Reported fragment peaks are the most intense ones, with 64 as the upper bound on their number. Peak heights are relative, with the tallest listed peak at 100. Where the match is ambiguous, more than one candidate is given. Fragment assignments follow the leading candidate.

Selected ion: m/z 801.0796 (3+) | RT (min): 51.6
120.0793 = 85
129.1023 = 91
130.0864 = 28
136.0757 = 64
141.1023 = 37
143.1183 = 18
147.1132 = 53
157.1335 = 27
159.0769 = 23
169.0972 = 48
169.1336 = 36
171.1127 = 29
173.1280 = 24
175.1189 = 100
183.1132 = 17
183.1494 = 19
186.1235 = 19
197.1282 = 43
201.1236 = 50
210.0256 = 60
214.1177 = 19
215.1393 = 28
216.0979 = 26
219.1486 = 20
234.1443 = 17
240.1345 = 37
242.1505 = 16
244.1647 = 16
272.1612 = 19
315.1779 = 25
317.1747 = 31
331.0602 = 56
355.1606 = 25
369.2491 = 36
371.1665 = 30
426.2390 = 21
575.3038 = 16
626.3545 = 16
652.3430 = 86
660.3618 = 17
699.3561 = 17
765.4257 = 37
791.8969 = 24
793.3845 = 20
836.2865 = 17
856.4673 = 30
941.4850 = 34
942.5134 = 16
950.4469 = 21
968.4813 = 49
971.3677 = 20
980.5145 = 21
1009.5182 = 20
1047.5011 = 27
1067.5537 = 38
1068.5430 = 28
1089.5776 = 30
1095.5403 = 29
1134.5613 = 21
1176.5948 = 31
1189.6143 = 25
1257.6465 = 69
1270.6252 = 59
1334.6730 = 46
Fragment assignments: 175.1189: y1; 652.3430: y5; 765.4257: y6; 980.5145: y8; 1095.5403: y9; 1334.6730: y12; 426.2390: b4; 626.3545: b6; 968.4813: b11; 1067.5537: b12; 183.1494: a2; 240.1345: internal PAA; 272.1612: internal TLG; 355.1606: internal PAAD; 136.0757: immonium Y
Likeliest peptide: LPNTLSGGGGNVPAADNTLGTK[+27.9949]YR
Confidence: uncertain, 40%
Neutral mass: 2400.217 Da

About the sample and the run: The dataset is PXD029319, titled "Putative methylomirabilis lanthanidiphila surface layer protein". Sample species: Candidatus Methylomirabilis lanthanidiphila. Experimental condition: material: enriched S-layer patches from bioreactor enrichment culture; medium: nitrite mineral medium with methane; extract: S-layer enrichment (SDS boiling, ultracentrifugation). The peptides result from digestion with trypsin. Spectra from Q Exactive.